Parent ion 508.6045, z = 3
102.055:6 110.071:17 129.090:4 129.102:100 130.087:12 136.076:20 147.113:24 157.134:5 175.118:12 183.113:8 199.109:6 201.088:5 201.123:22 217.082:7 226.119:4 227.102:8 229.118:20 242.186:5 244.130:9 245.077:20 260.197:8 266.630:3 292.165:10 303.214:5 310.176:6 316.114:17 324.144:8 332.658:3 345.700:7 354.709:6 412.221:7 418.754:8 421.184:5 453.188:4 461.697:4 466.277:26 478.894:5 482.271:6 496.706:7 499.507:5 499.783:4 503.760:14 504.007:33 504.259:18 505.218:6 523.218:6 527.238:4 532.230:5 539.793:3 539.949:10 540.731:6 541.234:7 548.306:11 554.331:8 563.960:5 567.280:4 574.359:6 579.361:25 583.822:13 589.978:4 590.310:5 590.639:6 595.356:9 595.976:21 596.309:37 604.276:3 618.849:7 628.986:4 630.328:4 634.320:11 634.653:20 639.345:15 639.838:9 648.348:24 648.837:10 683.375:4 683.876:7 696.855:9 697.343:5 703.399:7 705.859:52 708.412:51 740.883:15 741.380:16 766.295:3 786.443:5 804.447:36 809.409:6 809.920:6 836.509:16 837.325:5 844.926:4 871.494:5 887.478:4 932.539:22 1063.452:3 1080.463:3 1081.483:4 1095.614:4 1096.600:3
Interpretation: LDEAYKTENSLIK
Match confidence: 99%
Error: +2.5 ppm
Share of listed intensity explained: 40%
Bond coverage: 10 of 12
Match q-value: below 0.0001
Source protein: Fe-S metabolism associated SufE (Amuc_1753, B2UML5)
Position in protein: 37-49
Species: Akkermansia muciniphila
Neutral mass: 1522.792 Da
Peak identities: 102.06 -> imm. E, 129.10 -> y1-H2O, 130.09 -> y1-NH3, 136.08 -> imm. Y, 147.11 -> y1, 201.12 -> a2, 229.12 -> b2, 242.19 -> y2-H2O, 260.20 -> y2, 316.11 -> DEA internal, 539.79 -> y9-NH3(2+), 548.31 -> y9(2+), 574.36 -> y5, 583.82 -> y10(2+), 639.35 -> y11-H2O(2+), 639.84 -> y11-NH3(2+), 648.35 -> y11(2+), 696.86 -> y12-H2O(2+), 697.34 -> y12-NH3(2+), 703.40 -> y6, 705.86 -> y12(2+), 786.44 -> y7-H2O, 804.45 -> y7, 932.54 -> y8, 1095.61 -> y9
Another precursor seems to contribute: KDPAHDEESALKEIYKR (4+), giving 175.12 -> y1, 244.13 -> b2, 303.21 -> y2, 412.22 -> b4, 466.28 -> y3, 579.36 -> y4, 1080.46 -> b10

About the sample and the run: The sample originates from Akkermansia muciniphila ATCC BAA-835. Proteolysis was carried out with trypsin. Fragmentation was carried out by HCD, with Orbitrap Exploris 480 as the instrument.